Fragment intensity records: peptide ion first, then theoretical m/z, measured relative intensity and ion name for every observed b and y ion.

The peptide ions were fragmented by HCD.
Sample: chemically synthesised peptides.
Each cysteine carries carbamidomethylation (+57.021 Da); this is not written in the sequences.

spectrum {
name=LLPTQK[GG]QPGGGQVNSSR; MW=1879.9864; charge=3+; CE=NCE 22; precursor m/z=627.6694
227.175, Intensität 16.5 b2
349.183, Intensität 5.1 y3
463.226, Intensität 3.8 y4
479.739, Intensität 32.9 y10^2
543.768, Intensität 1.3 y11^2
562.294, Intensität 3.8 y5
664.837, Intensität 5.1 y12^2
728.866, Intensität 2.5 y13^2
747.374, Intensität 2.5 y7
779.390, Intensität 5.1 y14^2
804.396, Intensität 3.8 y8
827.916, Intensität 100.0 y15^2
861.417, Intensität 2.5 y9
923.531, Intensität 3.8 b7
958.470, Intensität 17.7 y10
}

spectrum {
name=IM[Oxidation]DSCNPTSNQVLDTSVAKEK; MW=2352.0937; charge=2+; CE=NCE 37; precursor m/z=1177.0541
147.113, Intensität 16.0 y1
261.127, Intensität 88.0 b2
276.155, Intensität 38.0 y2
376.154, Intensität 62.0 b3
404.250, Intensität 55.0 y3
463.186, Intensität 38.0 b4
475.287, Intensität 88.0 y4
574.356, Intensität 33.0 y5
623.216, Intensität 8.0 b5
661.388, Intensität 46.0 y6
737.259, Intensität 28.0 b6
762.436, Intensität 100.0 y7
808.928, Intensität 18.0 y15^2
877.463, Intensität 53.0 y8
990.547, Intensität 75.0 y9
1089.615, Intensität 30.0 y10
1217.674, Intensität 13.0 y11
1331.717, Intensität 23.0 y12
1418.749, Intensität 22.0 y13
1519.796, Intensität 10.0 y14
1616.849, Intensität 43.0 y15
}

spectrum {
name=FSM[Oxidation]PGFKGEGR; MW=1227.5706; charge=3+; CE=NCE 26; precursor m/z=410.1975
175.119, Intensität 2.0 y1
232.140, Intensität 8.0 y2
235.108, Intensität 8.0 b2
273.653, Intensität 2.0 y5^2
347.188, Intensität 2.0 y6^2
361.183, Intensität 2.0 y3
375.698, Intensität 6.0 y7^2
382.143, Intensität 2.0 b3
418.204, Intensität 19.0 y4
424.225, Intensität 100.0 y8^2
497.742, Intensität 35.0 y9^2
536.217, Intensität 1.0 b5
541.258, Intensität 93.0 y10^2
546.299, Intensität 3.0 y5
693.368, Intensität 3.0 y6
750.389, Intensität 5.0 y7
847.442, Intensität 26.0 y8
}

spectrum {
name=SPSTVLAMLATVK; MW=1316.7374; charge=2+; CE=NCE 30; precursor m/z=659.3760
147.113, Intensität 17.0 y1
185.092, Intensität 32.0 b2
246.181, Intensität 9.0 y2
272.124, Intensität 11.0 b3
347.229, Intensität 13.0 y3
373.172, Intensität 14.0 b4
418.266, Intensität 13.0 y4
472.240, Intensität 20.0 b5
531.350, Intensität 12.0 y5
585.324, Intensität 9.0 b6
615.860, Intensität 15.0 y12^2
656.361, Intensität 4.0 b7
662.391, Intensität 26.0 y6
733.428, Intensität 64.0 y7
787.402, Intensität 4.0 b8
846.512, Intensität 100.0 y8
900.486, Intensität 4.0 b9
945.580, Intensität 37.0 y9
1046.628, Intensität 23.0 y10
1133.660, Intensität 33.0 y11
}

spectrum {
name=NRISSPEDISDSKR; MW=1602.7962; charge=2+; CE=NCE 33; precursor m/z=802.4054
175.119, Intensität 80.0 y1
271.151, Intensität 20.0 b2
390.246, Intensität 100.0 y3
705.389, Intensität 80.0 y6
784.395, Intensität 40.0 b7
899.422, Intensität 100.0 b8
1046.511, Intensität 20.0 y9
1214.565, Intensität 80.0 b11
1220.575, Intensität 20.0 y11
1333.659, Intensität 20.0 y12
1429.692, Intensität 40.0 b13
}

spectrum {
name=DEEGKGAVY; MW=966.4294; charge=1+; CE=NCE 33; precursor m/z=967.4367
245.077, Intensität 58.0 b2
374.119, Intensität 35.0 b3
431.141, Intensität 22.0 b4
537.303, Intensität 27.0 y5
559.236, Intensität 18.0 b5
594.325, Intensität 21.0 y6
616.257, Intensität 59.0 b6
687.294, Intensität 100.0 b7
723.367, Intensität 7.0 y7
786.363, Intensität 41.0 b8
}

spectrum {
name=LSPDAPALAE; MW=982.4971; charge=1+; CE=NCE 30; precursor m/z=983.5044
148.060, Intensität 3.0 y1
201.123, Intensität 3.0 b2
219.098, Intensität 5.0 y2
332.182, Intensität 9.0 y3
403.219, Intensität 2.0 y4
413.203, Intensität 3.0 b4
484.240, Intensität 15.0 b5
500.271, Intensität 100.0 y5
571.309, Intensität 12.0 y6
652.330, Intensität 18.0 b7
765.414, Intensität 14.0 b8
783.388, Intensität 26.0 y8
836.451, Intensität 6.0 b9
870.420, Intensität 2.0 y9
}

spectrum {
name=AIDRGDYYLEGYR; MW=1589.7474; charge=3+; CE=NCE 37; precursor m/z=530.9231
175.119, Intensität 28.0 y1
185.128, Intensität 2.0 b2
300.155, Intensität 3.0 b3
338.182, Intensität 6.0 y2
395.204, Intensität 74.0 y3
456.257, Intensität 5.0 b4
513.278, Intensität 1.0 b5
524.246, Intensität 100.0 y4
627.293, Intensität 2.0 b11^2
628.305, Intensität 95.0 b6
637.330, Intensität 71.0 y5
646.307, Intensität 6.0 y10^2
703.820, Intensität 13.0 y11^2
760.362, Intensität 2.0 y12^2
791.368, Intensität 69.0 b7
800.394, Intensität 11.0 y6
954.432, Intensität 47.0 b8
963.457, Intensität 2.0 y7
1067.516, Intensität 3.0 b9
1135.505, Intensität 1.0 y9
}

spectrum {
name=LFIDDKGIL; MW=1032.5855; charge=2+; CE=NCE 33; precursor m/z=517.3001
132.102, Intensität 20.0 y1
261.160, Intensität 91.0 b2
374.244, Intensität 4.0 b3
387.224, Intensität 4.0 y7^2
430.302, Intensität 17.0 y4
545.329, Intensität 29.0 y5
604.298, Intensität 4.0 b5
660.356, Intensität 68.0 y6
773.440, Intensität 100.0 y7
789.414, Intensität 39.0 b7
902.498, Intensität 8.0 b8
920.509, Intensität 25.0 y8
}

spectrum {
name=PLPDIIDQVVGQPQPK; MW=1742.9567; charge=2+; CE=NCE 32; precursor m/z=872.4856
147.113, Intensität 12.8 y1
211.144, Intensität 34.0 b2
244.166, Intensität 68.1 y2
423.224, Intensität 20.2 b4
469.277, Intensität 100.0 y4
536.308, Intensität 18.1 b5
597.336, Intensität 4.3 y5
649.392, Intensität 11.7 b6
654.357, Intensität 75.5 y6
753.425, Intensität 80.9 y7
764.419, Intensität 9.6 b7
767.417, Intensität 52.1 y14^2
823.959, Intensität 4.3 y15^2
852.494, Intensität 41.5 y8
892.477, Intensität 8.5 b8
980.552, Intensität 39.4 y9
991.546, Intensität 10.6 b9
1095.579, Intensität 94.7 y10
1208.663, Intensität 63.8 y11
1275.694, Intensität 4.3 b12
1321.747, Intensität 18.1 y12
1436.774, Intensität 11.7 y13
1533.827, Intensität 47.9 y14
}

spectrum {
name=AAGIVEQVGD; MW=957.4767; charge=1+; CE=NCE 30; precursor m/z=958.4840
191.066, Intensität 11.5 y2
200.103, Intensität 20.8 b3
290.135, Intensität 22.9 y3
313.187, Intensität 100.0 b4
412.255, Intensität 69.8 b5
418.193, Intensität 18.8 y4
541.298, Intensität 37.5 b6
547.236, Intensität 13.5 y5
669.357, Intensität 67.7 b7
768.425, Intensität 41.7 b8
}

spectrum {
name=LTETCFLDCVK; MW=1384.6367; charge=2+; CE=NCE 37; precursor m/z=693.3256
147.113, Intensität 25.0 y1
215.139, Intensität 33.0 b2
246.181, Intensität 11.0 y2
344.182, Intensität 2.0 b3
406.212, Intensität 100.0 y3
471.215, Intensität 4.0 y7^2
521.239, Intensität 49.0 y4
634.323, Intensität 45.0 y5
781.391, Intensität 52.0 y6
941.422, Intensität 34.0 y7
1042.470, Intensität 43.0 y8
1171.512, Intensität 24.0 y9
1272.560, Intensität 12.0 y10
}

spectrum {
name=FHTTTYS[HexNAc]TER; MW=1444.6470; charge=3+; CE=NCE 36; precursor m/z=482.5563
175.119, Intensität 16.0 y1
285.135, Intensität 100.0 b2
304.162, Intensität 2.0 y2
386.182, Intensität 8.0 b3
405.209, Intensität 3.0 y3
530.743, Intensität 3.0 y7^2
695.321, Intensität 2.0 y4
}